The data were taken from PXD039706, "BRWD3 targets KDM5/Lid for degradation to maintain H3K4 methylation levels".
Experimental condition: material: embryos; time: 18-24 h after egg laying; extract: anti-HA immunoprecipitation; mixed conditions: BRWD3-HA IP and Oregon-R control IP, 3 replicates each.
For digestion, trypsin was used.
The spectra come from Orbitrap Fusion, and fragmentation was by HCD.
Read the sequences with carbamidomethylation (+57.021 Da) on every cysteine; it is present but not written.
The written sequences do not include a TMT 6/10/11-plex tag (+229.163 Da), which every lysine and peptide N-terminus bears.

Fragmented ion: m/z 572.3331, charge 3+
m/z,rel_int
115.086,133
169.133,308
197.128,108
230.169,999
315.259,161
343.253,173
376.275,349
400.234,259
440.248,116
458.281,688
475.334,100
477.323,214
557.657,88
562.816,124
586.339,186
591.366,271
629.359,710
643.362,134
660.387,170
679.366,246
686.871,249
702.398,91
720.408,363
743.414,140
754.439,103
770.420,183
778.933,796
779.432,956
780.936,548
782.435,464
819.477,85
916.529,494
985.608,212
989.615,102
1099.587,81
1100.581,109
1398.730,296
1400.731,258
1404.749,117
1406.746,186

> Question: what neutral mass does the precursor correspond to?
Multiplying (m/z − 1.00728) by 3 gives a neutral mass of 1713.977 Da.

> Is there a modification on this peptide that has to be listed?
No, none to report.

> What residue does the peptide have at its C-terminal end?
Residue: lysine (K).

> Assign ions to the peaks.
169.133 -> internal PV-CO | 197.128 -> internal PV | 230.169 -> tag ion | 315.259 -> a1 | 343.253 -> b1 | 376.275 -> y1 | 400.234 -> b5 2+ | 440.248 -> b6-NH3 2+ | 458.281 -> b2 | 477.323 -> y2 | 562.816 -> b8 2+ | 586.339 -> b3 | 591.366 -> y3 | 629.359 -> y9 2+ | 643.362 -> b4 | 686.871 -> y10 2+ | 702.398 -> y4-H2O | 720.408 -> y4 | 782.435 -> b5-NH3 | 819.477 -> y5 | 916.529 -> y6

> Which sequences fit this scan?
IDQGRPVENTK (99%)

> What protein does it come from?
FI01544p (Rab1, O18332), residues 191 to 201.